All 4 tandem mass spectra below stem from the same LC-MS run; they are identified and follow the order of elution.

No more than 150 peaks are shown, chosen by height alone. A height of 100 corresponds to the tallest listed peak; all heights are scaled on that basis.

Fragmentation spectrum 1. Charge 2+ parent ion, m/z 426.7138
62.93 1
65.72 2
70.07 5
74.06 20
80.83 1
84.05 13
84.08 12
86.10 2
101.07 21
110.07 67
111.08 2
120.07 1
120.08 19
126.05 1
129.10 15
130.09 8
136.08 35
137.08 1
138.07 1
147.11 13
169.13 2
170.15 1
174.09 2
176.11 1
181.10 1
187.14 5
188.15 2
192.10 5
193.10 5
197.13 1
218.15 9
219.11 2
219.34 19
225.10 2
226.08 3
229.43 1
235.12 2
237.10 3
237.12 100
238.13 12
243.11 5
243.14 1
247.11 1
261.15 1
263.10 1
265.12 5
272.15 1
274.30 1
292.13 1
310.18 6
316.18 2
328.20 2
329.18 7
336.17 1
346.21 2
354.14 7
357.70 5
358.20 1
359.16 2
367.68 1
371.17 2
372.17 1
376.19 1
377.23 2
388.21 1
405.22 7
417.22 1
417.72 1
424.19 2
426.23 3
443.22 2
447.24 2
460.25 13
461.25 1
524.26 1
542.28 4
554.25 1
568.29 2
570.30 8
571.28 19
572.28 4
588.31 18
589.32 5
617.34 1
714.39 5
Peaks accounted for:
147.11  y1
218.15  y2
346.21  y3
460.25  y4
588.31  y5
376.19  y6²⁺
265.12  b2
129.10  y1-H2O
130.09  y1-NH3
328.20  y3-H2O
329.18  y3-NH3
443.22  y4-NH3
571.28  y5-NH3
367.68  y6-NH3²⁺
247.11  b2-H2O
74.06  a1
237.12  a2
243.11  int. QN
292.13  int. YQ
371.17  int. QNQ
84.05  imm(Q-NH3)
84.08  imm(K-NH3)
101.07  imm(Q)
136.08  imm(Y)
137.08  imm(Y) M+1
238.13  a2 M+1
461.25  y4 M+1
589.32  y5 M+1
Best candidate: TYQNQAK (0.99)
Chemical formula: C36H57N11O13; Intensity explained: 59%; Stretches of unproven order: none
Looks chimeric with: HPVAHYK, 2+, precursor 426.23. Ions: b2 235.12, y2 310.18, b4 405.22, y3 447.24, b5 542.28, y5 617.34, y6 714.39

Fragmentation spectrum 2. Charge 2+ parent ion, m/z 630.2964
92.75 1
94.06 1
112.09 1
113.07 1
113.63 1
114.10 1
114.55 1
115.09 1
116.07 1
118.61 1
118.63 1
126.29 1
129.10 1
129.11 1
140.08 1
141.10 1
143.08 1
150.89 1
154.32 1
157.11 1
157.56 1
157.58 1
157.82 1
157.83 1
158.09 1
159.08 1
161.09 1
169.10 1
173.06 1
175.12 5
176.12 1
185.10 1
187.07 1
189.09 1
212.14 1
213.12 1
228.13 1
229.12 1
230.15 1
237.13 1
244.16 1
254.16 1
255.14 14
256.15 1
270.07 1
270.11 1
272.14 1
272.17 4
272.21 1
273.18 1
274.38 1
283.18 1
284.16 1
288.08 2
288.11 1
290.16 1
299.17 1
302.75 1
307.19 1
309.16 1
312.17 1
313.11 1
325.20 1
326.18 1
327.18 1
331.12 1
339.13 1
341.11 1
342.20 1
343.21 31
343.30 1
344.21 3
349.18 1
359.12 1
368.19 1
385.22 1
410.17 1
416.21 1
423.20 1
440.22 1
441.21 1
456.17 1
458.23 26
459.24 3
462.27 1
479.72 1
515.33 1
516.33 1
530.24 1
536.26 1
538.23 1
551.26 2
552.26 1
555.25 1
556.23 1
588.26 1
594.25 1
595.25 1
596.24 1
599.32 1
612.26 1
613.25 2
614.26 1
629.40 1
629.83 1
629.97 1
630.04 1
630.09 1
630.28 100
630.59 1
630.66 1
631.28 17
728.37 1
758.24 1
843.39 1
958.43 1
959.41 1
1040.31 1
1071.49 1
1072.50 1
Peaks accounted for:
175.12  y1
349.18  y3
462.27  y4
599.32  y5
728.37  y6
843.39  y7
958.43  y8
479.72  y8²⁺
536.26  y9²⁺
189.09  b2
157.11  y1-H2O
158.09  y1-NH3
284.16  b3-H2O
161.09  a2
112.09  imm(R-NH3)
129.11  imm(R)
176.12  y1 M+1
Best candidate: STLDDEHLSSR (0.90)
Chemical formula: C50H82N16O22; Intensity explained: 4%; Stretches of unproven order: S1-T2

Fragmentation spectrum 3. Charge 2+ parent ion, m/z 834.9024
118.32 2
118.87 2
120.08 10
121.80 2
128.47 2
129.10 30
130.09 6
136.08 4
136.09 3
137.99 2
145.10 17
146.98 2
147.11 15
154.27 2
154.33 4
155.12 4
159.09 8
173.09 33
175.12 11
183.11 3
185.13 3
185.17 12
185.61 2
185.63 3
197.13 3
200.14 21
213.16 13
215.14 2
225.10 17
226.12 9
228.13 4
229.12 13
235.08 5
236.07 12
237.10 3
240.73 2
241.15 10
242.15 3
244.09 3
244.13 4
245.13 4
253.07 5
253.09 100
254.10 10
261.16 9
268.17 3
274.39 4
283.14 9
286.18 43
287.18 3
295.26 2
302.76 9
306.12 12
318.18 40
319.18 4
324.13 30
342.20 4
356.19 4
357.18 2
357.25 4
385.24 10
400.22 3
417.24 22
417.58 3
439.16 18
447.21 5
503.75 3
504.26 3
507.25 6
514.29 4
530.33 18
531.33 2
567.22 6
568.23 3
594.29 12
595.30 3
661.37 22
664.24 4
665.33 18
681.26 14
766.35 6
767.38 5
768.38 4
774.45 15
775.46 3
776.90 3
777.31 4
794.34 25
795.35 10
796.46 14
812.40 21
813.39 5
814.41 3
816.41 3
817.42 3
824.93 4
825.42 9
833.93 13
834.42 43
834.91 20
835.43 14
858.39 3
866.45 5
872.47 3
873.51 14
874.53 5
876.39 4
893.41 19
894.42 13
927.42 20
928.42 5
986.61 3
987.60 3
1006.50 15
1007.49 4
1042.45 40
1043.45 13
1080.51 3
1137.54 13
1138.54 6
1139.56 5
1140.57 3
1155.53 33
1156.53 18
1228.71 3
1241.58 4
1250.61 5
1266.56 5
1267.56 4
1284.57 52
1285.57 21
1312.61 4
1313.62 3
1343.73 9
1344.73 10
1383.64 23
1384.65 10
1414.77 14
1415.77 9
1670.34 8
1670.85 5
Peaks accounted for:
175.12  y1
507.25  y5
594.29  y6
665.33  y7
812.40  y8
927.42  y9
1042.45  y10
1155.53  y11
1284.57  y12
1383.64  y13
173.09  b2
286.18  b3
385.24  b4
514.29  b5
1266.56  y12-H2O
268.17  b3-H2O
145.10  a2
357.25  a4
834.91  precursor²⁺
342.20  int. LVE
120.08  imm(F)
287.18  b3 M+1
928.42  y9 M+1
1043.45  y10 M+1
1156.53  y11 M+1
1267.56  y12-H2O M+1
1285.57  y12 M+1
1384.65  y13 M+1
Best candidate: TALVELDDFASGTSSR (0.90)
Chemical formula: C70H113N19O28; Intensity explained: 32%; Stretches of unproven order: T1-A2, G12-S15
Looks chimeric with: DHADQNIVIMLVGNK, 2+, precursor 833.93. Ions: y1 147.11, b2 253.09, y2 261.16, y3 318.18, b3 324.13, y4 417.24, b4 439.16, y5 530.33, b5 567.22, y6 661.37, b6 681.26, y7 774.45, b7 794.34, y9 986.61, b9 1006.50, b10 1137.54, y11 1228.71, y13 1414.77

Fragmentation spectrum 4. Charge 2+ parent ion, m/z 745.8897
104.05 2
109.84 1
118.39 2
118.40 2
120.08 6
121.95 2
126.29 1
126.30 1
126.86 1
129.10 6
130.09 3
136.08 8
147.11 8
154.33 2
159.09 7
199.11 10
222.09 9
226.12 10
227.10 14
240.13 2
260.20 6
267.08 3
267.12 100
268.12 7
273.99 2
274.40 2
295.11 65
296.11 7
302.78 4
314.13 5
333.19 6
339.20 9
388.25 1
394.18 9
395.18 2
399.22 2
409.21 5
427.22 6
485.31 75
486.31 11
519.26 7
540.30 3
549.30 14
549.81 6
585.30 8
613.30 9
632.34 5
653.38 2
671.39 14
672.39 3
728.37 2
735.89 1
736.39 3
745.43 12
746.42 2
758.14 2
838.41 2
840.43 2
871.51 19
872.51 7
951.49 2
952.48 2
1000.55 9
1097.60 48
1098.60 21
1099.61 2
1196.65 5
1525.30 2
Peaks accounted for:
147.11  y1
260.20  y2
388.25  y3
485.31  y4
671.39  y5
871.51  y7
1000.55  y8
1097.60  y9
549.30  y9²⁺
1196.65  y10
295.11  b2
394.18  b3
129.10  y1-H2O
130.09  y1-NH3
540.30  y9-H2O²⁺
267.12  a2
199.11  int. PE-CO
226.12  int. PQ
227.10  int. PE
314.13  int. PES
339.20  int. PQI
427.22  int. PESL
613.30  int. PESLW
104.05  imm(M)
136.08  imm(Y)
159.09  imm(W)
268.12  a2 M+1
296.11  b2 M+1
395.18  b3 M+1
486.31  y4 M+1
549.81  y9²⁺ M+1
672.39  y5 M+1
872.51  y7 M+1
1098.60  y9 M+1
1099.61  y9 M+2
Best candidate: MYVPESLWPQIK (0.99)
Chemical formula: C71H107N15O18S; Intensity explained: 83%; Stretches of unproven order: M1-Y2, S6-L7

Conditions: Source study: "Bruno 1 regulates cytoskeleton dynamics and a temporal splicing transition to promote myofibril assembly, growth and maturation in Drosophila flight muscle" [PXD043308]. The sample originates from Drosophila melanogaster. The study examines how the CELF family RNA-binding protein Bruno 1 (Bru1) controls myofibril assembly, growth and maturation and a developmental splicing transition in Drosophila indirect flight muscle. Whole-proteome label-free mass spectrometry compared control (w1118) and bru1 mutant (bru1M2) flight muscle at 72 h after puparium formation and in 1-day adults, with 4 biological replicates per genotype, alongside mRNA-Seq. Dissected flight muscle (30 flies per sample) processed with iST kit (trypsin); peptides separated on 25 cm C18 nanoLC column, 100 min gradient; Q Exactive HF, data-dependent top-10 acquisition, label-free. Recorded for this sample: material: flight muscle. Peptides were produced with trypsin as the protease. The peptide ions were fragmented by HCD; the mass spectrometer was Q Exactive HF.